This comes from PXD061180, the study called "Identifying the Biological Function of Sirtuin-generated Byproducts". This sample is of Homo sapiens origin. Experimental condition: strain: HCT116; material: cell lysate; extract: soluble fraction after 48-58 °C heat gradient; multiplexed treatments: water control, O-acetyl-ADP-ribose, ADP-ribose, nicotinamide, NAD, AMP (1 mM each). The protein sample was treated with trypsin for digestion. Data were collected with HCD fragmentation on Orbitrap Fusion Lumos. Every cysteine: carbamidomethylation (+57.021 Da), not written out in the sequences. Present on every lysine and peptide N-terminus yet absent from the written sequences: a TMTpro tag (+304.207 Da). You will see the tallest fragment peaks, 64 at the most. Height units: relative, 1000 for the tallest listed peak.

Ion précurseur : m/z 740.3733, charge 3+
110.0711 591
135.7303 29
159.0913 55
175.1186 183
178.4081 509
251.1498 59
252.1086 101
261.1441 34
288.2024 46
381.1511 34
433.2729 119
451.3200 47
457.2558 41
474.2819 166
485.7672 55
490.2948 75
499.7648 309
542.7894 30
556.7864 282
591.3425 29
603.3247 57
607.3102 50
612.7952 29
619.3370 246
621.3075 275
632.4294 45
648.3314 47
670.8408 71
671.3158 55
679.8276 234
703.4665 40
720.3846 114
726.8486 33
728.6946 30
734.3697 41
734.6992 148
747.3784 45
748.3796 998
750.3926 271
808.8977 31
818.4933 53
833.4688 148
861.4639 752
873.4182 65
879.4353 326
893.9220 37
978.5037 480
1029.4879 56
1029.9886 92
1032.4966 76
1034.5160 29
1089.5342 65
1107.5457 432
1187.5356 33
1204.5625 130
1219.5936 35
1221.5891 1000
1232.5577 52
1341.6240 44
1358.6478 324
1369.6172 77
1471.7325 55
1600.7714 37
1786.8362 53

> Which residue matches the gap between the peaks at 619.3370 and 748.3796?
Gap: 129.0426 | Match: glutamate (E) | Residue mass: 129.0426

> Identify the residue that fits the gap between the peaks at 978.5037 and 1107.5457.
The gap is 129.0420, which matches glutamate (E), residue mass 129.0426.

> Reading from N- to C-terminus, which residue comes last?
R = arginine.

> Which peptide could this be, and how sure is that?
QGEEIHNEVEFEWLR
Certainty: 99%

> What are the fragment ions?
y1 (175.1186); y2 (288.2024); y3 (474.2819); y4 (603.3247); y5 (750.3926); y6 (879.4353); y7 (978.5037); y8 (1107.5457); y9 (1221.5891); y10 (1358.6478); y10²⁺ (679.8276); y11 (1471.7325); y12 (1600.7714); y14 (1786.8362); y14²⁺ (893.9220); b1 (433.2729); b2 (490.2948); b3 (619.3370); b4 (748.3796); b5 (861.4639); b6²⁺ (499.7648); b7²⁺ (556.7864); b8²⁺ (621.3075); b9²⁺ (670.8408); b11²⁺ (808.8977); b12²⁺ (873.4182); y3-NH3 (457.2558); y8-H2O (1089.5342); y9-NH3 (1204.5625); y10-NH3 (1341.6240); y10-NH3²⁺ (671.3158); b8-NH3²⁺ (612.7952); b10-NH3²⁺ (726.8486); a3 (591.3425); a4 (720.3846); a5 (833.4688); precursor-H2O³⁺ (734.3697); precursor-NH3³⁺ (734.6992); IH internal (251.1498); HN internal (252.1086); HNE internal (381.1511); Imm-H (110.0711); Imm-W (159.0913)

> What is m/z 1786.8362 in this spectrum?
The annotation at m/z 1786.8362 is y14, which stands for the last 14 residues (GEEIHNEVEFEWLR), charge 1+.